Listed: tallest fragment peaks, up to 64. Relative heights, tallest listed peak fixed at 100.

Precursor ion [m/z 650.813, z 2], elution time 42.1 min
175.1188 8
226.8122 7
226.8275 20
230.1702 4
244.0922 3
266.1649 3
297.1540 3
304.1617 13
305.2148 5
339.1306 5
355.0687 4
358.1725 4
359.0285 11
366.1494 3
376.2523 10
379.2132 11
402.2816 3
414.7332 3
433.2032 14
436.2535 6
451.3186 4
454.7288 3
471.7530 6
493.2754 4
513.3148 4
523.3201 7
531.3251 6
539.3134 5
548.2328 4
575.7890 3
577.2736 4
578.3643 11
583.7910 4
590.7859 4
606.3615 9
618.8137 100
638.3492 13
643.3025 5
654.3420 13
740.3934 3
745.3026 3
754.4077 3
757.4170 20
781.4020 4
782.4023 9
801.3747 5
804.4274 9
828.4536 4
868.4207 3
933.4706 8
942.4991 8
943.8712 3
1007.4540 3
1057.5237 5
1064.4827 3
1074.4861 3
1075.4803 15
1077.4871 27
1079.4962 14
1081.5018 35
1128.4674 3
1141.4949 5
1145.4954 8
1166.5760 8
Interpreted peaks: 175.1188 = y1; 304.1617 = y2; 433.2032 = y3; 548.2328 = y4; 436.2535 = b1; 493.2754 = b2; 606.3615 = b3; 868.4207 = b5; 339.1306 = y5-18^2; 801.3747 = y7-64; 804.4274 = b5-64; 933.4706 = b6-64; 578.3643 = a3; 618.8137 = precursor-64^2; 305.2148 = whole tag
Likeliest peptide: (tmtpro)-MGIM(ox)DEER - 0.90
Monoisotopic mass: 1299.6124 Da
Share of listed intensity explained: 36%
Measured neutral mass: 1299.611 Da

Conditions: Protease used: trypsin. Spectra from Orbitrap Fusion Lumos.